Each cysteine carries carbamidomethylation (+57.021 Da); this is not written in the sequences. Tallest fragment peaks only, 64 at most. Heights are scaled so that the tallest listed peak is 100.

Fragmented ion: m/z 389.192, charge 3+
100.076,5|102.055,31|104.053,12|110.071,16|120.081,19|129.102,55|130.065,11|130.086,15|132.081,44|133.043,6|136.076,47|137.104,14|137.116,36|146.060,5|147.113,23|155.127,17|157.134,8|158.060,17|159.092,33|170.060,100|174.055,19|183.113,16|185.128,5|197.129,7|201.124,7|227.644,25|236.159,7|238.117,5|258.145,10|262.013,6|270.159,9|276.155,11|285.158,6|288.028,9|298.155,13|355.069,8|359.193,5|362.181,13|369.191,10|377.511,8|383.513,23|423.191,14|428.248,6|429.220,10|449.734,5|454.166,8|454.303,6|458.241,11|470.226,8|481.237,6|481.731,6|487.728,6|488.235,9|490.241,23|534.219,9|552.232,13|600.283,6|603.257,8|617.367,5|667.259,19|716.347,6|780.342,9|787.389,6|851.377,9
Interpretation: WKALDEM(ox)EK
Confidence: high, 99%
Mods: oxidation on M7
Chemical formula: C51H80N12O17S
Calculated mass: 1164.5485 Da
Backbone bonds with an ion: 8 of 8
Protein match: Paraspeckle component 1 (PSPC1, Q8WXF1)
Precursor neutral mass: 1164.554 Da
Order not fixed by the main ion series: none
Matched peaks: 102.055 [imm E]; 104.053 [imm M]; 129.102 [y(1)-H2O]; 130.086 [y(1)-NH3]; 147.113 [y(1)]; 159.092 [imm W]; 258.145 [y(2)-H2O]; 276.155 [y(2)]; 298.155 [b(2)-NH3]; 359.193 [y(3)-CH4SO]; 369.191 [b(3)-NH3]; 383.513 [p-NH3³⁺]; 423.191 [y(3)]; 428.248 [internal KALD]; 458.241 [y(8)-CH4SO²⁺]; 481.237 [y(8)-H2O²⁺]; 481.731 [y(8)-NH3²⁺]; 488.235 [y(4)-CH4SO]; 490.241 [y(8)²⁺]; 534.219 [y(4)-H2O]; 552.232 [y(4)]; 603.257 [y(5)-CH4SO]; 667.259 [y(5)]; 716.347 [y(6)-CH4SO]; 780.342 [y(6)]; 851.377 [y(7)]

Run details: The sample material stems from Homo sapiens. Sample details: material: breast tumour tissue (FFPE) spiked with super-SILAC mix. Digest: trypsin. MS2 fragmentation method: HCD.